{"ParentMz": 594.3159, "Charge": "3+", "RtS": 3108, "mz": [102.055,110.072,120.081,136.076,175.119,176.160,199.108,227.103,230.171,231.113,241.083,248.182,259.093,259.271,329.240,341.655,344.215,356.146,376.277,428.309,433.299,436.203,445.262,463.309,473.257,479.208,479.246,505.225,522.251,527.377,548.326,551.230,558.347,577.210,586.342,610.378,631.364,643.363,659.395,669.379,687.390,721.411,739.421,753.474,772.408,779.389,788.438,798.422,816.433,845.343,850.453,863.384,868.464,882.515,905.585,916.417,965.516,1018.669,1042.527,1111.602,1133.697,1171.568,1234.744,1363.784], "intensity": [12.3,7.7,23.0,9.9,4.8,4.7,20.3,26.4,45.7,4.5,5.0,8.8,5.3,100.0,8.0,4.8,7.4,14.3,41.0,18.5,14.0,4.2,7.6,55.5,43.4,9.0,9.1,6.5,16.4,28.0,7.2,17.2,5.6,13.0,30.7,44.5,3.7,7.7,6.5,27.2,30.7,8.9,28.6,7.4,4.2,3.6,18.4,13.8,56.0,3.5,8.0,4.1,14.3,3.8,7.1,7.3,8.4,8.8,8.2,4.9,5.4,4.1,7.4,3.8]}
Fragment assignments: 102.055 [Imm-E]; 120.081 [Imm-F]; 199.108 [int EP-CO]; 227.103 [int EP]; 230.171 [whole tag]; 241.083 [int EE-H2O]; 259.093 [int EE]; 344.215 [b1+]; 356.146 [int EPE]; 376.277 [y1+]; 445.262 [a2+]; 463.309 [y2+]; 473.257 [b2+]; 558.347 [a3+]; 586.342 [b3+]; 610.378 [y3+]; 659.395 [a4+]; 669.379 [b4-H2O+]; 687.390 [b4+]; 721.411 [y4-H2O+]; 739.421 [y4+]; 788.438 [a5+]; 798.422 [b5-H2O+]; 816.433 [b5+]; 850.453 [y5-H2O+]; 868.464 [y5+]; 965.516 [y6+]; 1042.527 [b7+]; 1171.568 [b8+]
First choice: (tmt)-NELTEPEEFSK(tmt), probability 99%
Formula: C73[13C]8H127N15[15N]2O27
Calculated mass: 1779.9296 Da
Share of listed intensity explained: 62%
From protein: ATP-dependent DNA helicase PcrA (pcrA, O34580)
Location: 153-163
Protein's organism: Bacillus subtilis

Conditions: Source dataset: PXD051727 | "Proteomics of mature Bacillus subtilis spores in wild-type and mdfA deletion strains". Taxonomy: Bacillus subtilis PY79. Sample details: strain: PY79; material: mature spores; extract: high pH reversed-phase peptide fraction; fraction: 1. The sample was digested using trypsin. Recorded on Orbitrap Fusion.